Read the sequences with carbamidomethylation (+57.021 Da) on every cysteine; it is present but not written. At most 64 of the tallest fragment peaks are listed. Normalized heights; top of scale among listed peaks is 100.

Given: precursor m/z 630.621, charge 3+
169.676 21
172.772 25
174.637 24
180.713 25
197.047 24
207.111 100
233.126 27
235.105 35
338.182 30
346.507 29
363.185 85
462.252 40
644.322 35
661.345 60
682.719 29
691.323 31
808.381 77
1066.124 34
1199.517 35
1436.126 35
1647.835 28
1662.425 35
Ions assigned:
a2: 207.11
y3: 363.19
y7: 808.38
y6: 661.35
y4: 462.25
b2: 235.11
y10: 1199.52
y6-NH3: 644.32
b6: 691.32
ID: AYDDLLDEFM(+15.99)QAVTDK (0.90)
Chemical formula: C82H124N18O31S; Monoisotopic mass: 1888.8401 Da; Intensity explained: 58%; Bonds covered: 6 of 15; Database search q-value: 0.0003; Protein: NADP-dependent malic enzyme, mitochondrial (ME3, Q16798); Position in protein: 255-270; Observed mass: 1888.841 Da; Order not shown by the fragments: A1-Y2, D3-L6, D7-F9, Q11-A12, T14-K16

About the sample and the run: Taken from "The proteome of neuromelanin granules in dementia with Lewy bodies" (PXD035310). The sample analysed here came from Homo sapiens. Proteolysis: trypsin. How were the spectra acquired? On Orbitrap Fusion Lumos, using HCD.